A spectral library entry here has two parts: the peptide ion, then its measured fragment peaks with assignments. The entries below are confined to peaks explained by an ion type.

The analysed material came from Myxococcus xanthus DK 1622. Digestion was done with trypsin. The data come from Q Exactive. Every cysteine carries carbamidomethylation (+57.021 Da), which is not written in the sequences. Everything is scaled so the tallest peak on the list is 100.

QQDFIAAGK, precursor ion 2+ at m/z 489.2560
84.045	68	immonium Q-NH3
84.081	50	immonium K-NH3
86.097	100	immonium L/I
101.071	36	a1
120.081	54	immonium F
129.102	84	y1-H2O
130.086	26	y1-NH3
147.113	46	y1
186.123	17	y2-H2O
187.108	12	y2-NH3
204.134	71	y2
239.114	10	b2-H2O
240.097	37	b2-NH3
275.171	50	y3
346.209	69	y4
355.124	40	b3-NH3
459.292	25	y5
480.250	40	precursor-H2O 2+
501.210	14	b4-H2O
502.199	8	b4-NH3
606.362	15	y6
614.292	12	b5-H2O
685.331	17	b6-H2O
721.386	22	y7
Assignment confidence: 99%

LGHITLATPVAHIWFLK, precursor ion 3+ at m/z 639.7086
147.113	32	y1
159.092	8	immonium W
260.197	20	y2
268.166	14	internal PVA
286.176	15	internal TLA
290.162	11	b3-H2O
308.172	100	b3
393.261	12	a4
405.225	8	internal PVAH
407.265	14	y3
421.256	20	b4
422.250	17	y6 2+
457.767	12	y7 2+
504.295	13	b5-H2O
518.311	10	internal PVAHI
522.304	14	b5
555.829	28	y9 2+
593.343	41	y4
606.355	11	b12 2+
635.389	12	b6
706.428	40	b7
789.466	17	b8-H2O
807.473	21	b8
843.486	19	y6
914.528	26	y7
1013.598	9	y8
1110.645	42	y9
1211.696	8	b12
Assignment confidence: 99%